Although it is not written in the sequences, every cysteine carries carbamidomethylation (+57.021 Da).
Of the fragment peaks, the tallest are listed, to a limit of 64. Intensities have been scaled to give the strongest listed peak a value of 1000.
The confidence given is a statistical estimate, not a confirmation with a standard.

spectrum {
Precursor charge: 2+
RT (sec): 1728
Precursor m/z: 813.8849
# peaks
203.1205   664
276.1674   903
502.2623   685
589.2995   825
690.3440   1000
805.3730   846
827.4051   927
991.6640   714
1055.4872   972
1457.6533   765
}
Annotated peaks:
mz,ion
276.1674,y2 +TR
502.2623,y4 +PE
589.2995,y5 +S
690.3440,y6 +T
827.4051,y7 +H
1055.4872,y9 +NN
203.1205,a2
805.3730,parent-NH3++
Candidates, best first: {"VMNNLNNHTSPETR": "90%"}
PTMs: none
Theoretical neutral mass: 1625.7580 Da
Precursor mass error: -1.7 ppm
Intensity explained: 82%
From protein: Succinate dehydrogenase assembly factor 2, mitochondrial (LOC101244854, A0A3Q7FS88)
Location: 145-158
Protein's organism: Solanum lycopersicum
Observed mass: 1625.755 Da

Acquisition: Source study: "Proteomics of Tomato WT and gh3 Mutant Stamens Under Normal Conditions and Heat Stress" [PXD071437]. Taxonomy: Solanum lycopersicum. Protease used: trypsin. Instrument | Q Exactive.